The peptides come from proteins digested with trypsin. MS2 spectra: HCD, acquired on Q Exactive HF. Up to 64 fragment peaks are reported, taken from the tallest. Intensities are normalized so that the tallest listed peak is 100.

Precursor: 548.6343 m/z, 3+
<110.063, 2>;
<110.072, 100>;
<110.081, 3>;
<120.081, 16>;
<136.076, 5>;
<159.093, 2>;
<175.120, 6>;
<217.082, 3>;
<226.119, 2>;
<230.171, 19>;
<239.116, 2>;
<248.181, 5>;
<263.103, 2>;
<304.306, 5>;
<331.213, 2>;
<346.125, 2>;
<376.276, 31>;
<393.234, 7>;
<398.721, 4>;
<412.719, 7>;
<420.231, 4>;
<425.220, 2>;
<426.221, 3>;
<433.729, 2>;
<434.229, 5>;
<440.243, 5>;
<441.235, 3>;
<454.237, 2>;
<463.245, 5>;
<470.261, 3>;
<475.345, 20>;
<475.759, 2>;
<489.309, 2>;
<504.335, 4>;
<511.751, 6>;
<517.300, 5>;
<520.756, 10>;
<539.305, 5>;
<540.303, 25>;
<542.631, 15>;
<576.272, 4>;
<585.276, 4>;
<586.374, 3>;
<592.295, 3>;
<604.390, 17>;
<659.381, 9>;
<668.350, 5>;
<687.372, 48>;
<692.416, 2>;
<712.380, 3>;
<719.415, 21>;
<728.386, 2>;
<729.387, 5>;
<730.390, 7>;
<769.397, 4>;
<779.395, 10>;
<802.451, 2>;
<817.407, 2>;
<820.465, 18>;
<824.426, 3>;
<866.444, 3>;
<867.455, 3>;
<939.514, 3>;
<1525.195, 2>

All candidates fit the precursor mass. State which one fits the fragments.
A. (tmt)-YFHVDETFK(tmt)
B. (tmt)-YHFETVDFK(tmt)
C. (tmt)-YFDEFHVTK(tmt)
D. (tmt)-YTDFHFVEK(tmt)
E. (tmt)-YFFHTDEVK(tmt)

E, which is (tmt)-YFFHTDEVK(tmt).

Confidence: 99%
What each peak is:
ion	m/z
imm(H)	110.072
imm(F)	120.081
imm(Y)	136.076
internal-TD	217.082
cleaved tag	230.171
internal-HT	239.116
internal-TDE	346.125
y1	376.276
b1	393.234
b4 2+	412.719
b5-H2O 2+	454.237
b5 2+	463.245
y6-H2O 2+	470.261
y2	475.345
b6-H2O 2+	511.751
b6 2+	520.756
b2	540.303
parent-H2O 3+	542.631
b7-H2O 2+	576.272
b7 2+	585.276
y3-H2O	586.374
y3	604.390
a3	659.381
b3	687.372
y4	719.415
y5-H2O	802.451
y5	820.465
b4	824.426
y6-H2O	939.514